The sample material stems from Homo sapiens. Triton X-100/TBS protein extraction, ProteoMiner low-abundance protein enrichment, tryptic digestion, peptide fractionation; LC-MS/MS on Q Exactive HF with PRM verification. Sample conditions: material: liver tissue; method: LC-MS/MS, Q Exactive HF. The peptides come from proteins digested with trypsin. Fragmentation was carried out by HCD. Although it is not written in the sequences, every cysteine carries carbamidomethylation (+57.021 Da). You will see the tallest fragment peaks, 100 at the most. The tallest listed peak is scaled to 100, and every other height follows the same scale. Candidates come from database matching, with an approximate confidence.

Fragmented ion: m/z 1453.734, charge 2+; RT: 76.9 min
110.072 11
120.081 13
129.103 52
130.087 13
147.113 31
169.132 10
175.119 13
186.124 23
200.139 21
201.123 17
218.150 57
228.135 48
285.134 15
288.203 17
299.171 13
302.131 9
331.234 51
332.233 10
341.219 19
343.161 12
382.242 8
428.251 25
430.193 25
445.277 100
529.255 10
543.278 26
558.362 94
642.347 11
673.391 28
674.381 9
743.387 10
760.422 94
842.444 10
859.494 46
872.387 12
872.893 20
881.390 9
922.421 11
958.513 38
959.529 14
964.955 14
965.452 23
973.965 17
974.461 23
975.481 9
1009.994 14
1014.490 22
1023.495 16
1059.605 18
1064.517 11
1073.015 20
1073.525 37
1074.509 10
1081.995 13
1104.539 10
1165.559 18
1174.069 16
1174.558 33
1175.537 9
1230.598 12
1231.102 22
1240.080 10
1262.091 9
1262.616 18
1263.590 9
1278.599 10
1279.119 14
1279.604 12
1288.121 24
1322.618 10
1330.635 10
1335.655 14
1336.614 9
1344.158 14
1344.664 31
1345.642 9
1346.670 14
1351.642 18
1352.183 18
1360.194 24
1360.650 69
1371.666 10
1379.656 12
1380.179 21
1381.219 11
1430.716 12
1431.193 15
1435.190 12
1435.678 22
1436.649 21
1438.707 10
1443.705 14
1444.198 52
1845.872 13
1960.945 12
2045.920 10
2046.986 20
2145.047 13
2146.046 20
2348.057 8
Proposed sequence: GKPVYHFFGTSTFSQYTVVSDINLAK [0.90]
PTMs: none
Chemical formula: C136H200N32O39
Intensity explained: 39%
From protein: All-trans-retinol dehydrogenase [NAD(+)] ADH4 (ADH4, P08319)
Taxon: Homo sapiens
Residues the ladder does not order: G1-K2, P3-V4, Y5-Y16, T17-V18
Explained peaks:
y1	147.113
y2	218.150
y3	331.234
y4	445.277
y5	558.362
y6	673.391
y7	760.422
y8	859.494
y10	1059.605
b2	186.124
b4	382.242
y1-18	129.103
y1-17	130.087
y2-18	200.139
y2-17	201.123
y4-17	428.251
y7-17	743.387
y20-17(2+)	1104.539
y24-18(2+)	1352.183
int. NLA	299.171
int. INL	341.219
int. DIN	343.161
int. SDIN	430.193
immonium H	110.072
immonium F	120.081